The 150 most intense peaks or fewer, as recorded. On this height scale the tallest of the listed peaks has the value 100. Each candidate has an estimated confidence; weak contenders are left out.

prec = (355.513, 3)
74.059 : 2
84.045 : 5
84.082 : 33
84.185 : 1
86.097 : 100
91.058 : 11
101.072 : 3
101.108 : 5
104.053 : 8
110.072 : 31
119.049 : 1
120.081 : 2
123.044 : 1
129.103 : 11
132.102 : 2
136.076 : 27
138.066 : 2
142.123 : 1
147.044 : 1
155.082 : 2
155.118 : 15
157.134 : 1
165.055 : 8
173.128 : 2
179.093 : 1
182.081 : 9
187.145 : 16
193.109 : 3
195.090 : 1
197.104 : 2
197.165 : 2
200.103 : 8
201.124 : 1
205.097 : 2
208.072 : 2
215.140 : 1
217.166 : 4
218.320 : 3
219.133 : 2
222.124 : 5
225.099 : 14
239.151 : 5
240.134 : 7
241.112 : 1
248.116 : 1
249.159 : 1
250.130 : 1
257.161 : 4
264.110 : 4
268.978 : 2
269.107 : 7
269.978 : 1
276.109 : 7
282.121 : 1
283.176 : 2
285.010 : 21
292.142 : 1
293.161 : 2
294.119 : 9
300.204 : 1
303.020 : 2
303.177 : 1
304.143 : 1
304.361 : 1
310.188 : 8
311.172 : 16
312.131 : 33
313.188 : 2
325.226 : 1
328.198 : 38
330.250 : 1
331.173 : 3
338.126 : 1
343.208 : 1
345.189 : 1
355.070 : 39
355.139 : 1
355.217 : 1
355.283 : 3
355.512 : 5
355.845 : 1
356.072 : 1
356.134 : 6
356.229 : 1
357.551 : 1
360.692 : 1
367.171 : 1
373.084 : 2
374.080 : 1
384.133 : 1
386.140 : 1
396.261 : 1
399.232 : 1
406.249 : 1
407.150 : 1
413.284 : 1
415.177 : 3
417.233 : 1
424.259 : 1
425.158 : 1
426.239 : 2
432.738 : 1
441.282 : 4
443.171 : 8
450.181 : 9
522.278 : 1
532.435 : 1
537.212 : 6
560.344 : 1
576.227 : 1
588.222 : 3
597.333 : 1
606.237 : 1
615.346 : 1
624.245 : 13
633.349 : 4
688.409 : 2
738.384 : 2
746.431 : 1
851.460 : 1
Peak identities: y1 +Y at 182.081; y3 +HM at 450.181; y4 +S at 537.212; y4++ at 269.107; y5 +S at 624.245; b2 +KQ at 257.161; b3 +A at 328.198; b4 +L at 441.282; b6 +SS at 615.346; y5-H2O at 606.237; b2-H2O at 239.151; b2-NH3 at 240.134; b2-H2O++ at 120.081; b3-H2O at 310.188; b3-NH3 at 311.172; b4-NH3 at 424.259; b6-H2O at 597.333; a1 at 101.108; a3 at 300.204; parent+++ at 355.512; int LS-CO at 173.128; int SH-CO at 197.104; int QA at 200.103; int LS at 201.124; int SH at 225.099; int SSH-H2O at 294.119; int SSH at 312.131; int QAL at 313.188; int SSHM at 443.171; Q-NH3 immonium at 84.045; K-NH3 immonium at 84.082; L/I immonium at 86.097; Q immonium at 101.072; M immonium at 104.053; H immonium at 110.072; Y immonium at 136.076; parent+++ M+1 at 355.845
Putative peptide: KQALSSHMY [confident, 99%]
PTMs: none | Formula: C46H73N13O14S | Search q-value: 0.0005 | Observed mass: 1063.517 Da | Order not shown by the fragments: K1-Q2, H7-M8

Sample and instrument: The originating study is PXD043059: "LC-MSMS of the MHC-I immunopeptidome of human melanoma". The biological source of the sample is Homo sapiens. Sample conditions: extract: MHC class I immunoprecipitated peptides. Enzyme: none (no digestion step). Data were collected on orbitrap.